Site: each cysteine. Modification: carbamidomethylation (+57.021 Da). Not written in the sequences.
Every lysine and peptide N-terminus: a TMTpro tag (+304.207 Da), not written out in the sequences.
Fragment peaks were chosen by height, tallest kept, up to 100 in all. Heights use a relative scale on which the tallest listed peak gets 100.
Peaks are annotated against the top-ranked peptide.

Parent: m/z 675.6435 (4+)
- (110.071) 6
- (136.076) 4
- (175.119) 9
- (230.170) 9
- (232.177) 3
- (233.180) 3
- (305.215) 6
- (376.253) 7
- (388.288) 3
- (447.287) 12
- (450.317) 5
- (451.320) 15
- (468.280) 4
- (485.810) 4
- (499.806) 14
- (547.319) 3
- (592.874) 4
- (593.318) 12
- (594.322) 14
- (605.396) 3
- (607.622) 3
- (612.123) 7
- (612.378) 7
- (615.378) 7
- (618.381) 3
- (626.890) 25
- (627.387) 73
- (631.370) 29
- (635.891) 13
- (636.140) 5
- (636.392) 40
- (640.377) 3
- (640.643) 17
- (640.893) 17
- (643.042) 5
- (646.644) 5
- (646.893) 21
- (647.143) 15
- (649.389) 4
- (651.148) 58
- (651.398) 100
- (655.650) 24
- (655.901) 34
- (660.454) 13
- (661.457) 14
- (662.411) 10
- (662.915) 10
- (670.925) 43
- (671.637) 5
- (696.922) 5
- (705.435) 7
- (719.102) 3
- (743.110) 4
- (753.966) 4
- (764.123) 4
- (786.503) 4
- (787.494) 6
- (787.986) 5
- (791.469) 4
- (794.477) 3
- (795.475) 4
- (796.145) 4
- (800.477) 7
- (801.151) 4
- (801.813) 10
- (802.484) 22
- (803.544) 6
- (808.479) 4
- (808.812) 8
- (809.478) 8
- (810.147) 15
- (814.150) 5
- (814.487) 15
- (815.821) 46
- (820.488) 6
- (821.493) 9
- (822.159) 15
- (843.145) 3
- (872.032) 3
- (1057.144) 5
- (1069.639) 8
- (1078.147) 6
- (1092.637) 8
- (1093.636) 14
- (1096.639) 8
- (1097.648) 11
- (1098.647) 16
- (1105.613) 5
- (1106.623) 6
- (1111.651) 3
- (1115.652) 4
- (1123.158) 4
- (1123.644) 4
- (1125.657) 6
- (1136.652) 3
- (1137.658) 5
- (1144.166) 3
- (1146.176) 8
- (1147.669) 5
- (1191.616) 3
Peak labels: 175.119 is y1 +R | 803.544 is y4 +PVK | 670.925 is y9++ | 376.253 is b1 +A | 447.287 is b2 +A | 615.378 is b4 +PA | 499.806 is b7++ +QVR | 662.411 is y9-NH3++ | 705.435 is y10-H3PO4++ | 753.966 is y11-H3PO4++ | 802.484 is y12-H3PO4++ | 1078.147 is y17-H3PO4++ | 631.370 is b10-H3PO4++ | 651.148 is p-H3PO4++++ | 305.215 is intact tag | 651.398 is p-H3PO4++++ M+1 | 662.915 is y9-NH3++ M+1
Candidates, best first:
1) AAPAQVRPPS(ph)PGNIRPVKR - 0.99
Chemical formula: C104[13C]14H202N33[15N]4O32P
Theoretical neutral mass: 2698.5405 Da
Error: +1.6 ppm
Share of listed intensity explained: 31%
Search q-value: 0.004
Source protein: Ensconsin (MAP7, Q14244)
Stretches of unproven order: P3-A4, Q5-R7, P8-S10, P11-R15, P16-K18

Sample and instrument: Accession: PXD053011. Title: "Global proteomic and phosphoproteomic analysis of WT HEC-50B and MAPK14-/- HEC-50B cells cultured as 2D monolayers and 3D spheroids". Sample origin: Homo sapiens. Experimental condition: strain: HEC-50B; material: cells; time: 12 days culture; extract: phosphopeptides (Fe-NTA enrichment); mixed conditions: wild type and MAPK14 knockout, 2D monolayer and 3D spheroid; fraction: 1. For digestion, trypsin was used. How were the spectra acquired? On Orbitrap Exploris 480, using HCD.